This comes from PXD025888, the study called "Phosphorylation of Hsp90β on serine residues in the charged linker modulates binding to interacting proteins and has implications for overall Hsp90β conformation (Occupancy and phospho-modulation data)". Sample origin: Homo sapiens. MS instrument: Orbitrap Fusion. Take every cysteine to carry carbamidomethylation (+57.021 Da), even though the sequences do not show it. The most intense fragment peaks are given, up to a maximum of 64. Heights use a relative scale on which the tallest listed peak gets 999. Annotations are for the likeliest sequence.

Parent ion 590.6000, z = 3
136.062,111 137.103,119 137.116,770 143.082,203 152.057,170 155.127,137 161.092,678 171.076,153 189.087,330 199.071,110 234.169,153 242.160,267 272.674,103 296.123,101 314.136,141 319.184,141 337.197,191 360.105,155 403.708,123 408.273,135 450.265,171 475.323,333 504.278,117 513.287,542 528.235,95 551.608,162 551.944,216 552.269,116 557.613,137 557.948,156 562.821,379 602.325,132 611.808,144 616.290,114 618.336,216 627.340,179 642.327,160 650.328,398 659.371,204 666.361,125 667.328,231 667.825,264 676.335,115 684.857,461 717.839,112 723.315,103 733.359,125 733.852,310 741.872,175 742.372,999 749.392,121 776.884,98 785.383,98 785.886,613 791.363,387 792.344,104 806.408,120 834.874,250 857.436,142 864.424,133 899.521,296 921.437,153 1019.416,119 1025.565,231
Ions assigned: 155.13 y1 +K[+8.0142] | 408.27 y3 +SR[+10.0083] | 666.36 y5 +EE | 899.52 y7 +PK[+8.0142] | 450.27 y7 2+ | 611.81 y10 2+ +VGS[+79.9663] | 676.34 y11 2+ +E | 733.85 y12 2+ +D | 791.36 y13 2+ +D | 834.87 y14 2+ +S | 189.09 b2 +TS | 137.12 y1-H2O | 1025.57 y9-H3PO4 | 513.29 y9-H3PO4 2+ | 562.82 y10-H3PO4 2+ | 627.34 y11-H3PO4 2+ | 667.33 y11-H2O 2+ | 667.83 y11-NH3 2+ | 684.86 y12-H3PO4 2+ | 742.37 y13-H3PO4 2+ | 785.89 y14-H3PO4 2+ | 171.08 b2-H2O | 161.09 a2 | 557.95 prec-H3PO4 3+ | 234.17 int. PK[+8.0142] | 360.11 int. DDE
Top hit: TSDDEVGS[+79.9663]PK[+8.0142]EESR[+10.0083]K[+8.0142]
Probability correct: 99%
PTMs: phosphorylation on S8, a heavy SILAC label on K10, a heavy SILAC label on R14 and a heavy SILAC label on K15
Formula: C48[13C]18H111N12[15N]8O33P
Calculated monoisotopic mass: 1768.7727 Da
Matched intensity: 59%
Protein: Aftiphilin (AFTPH, Q6ULP2)
Neutral mass: 1768.778 Da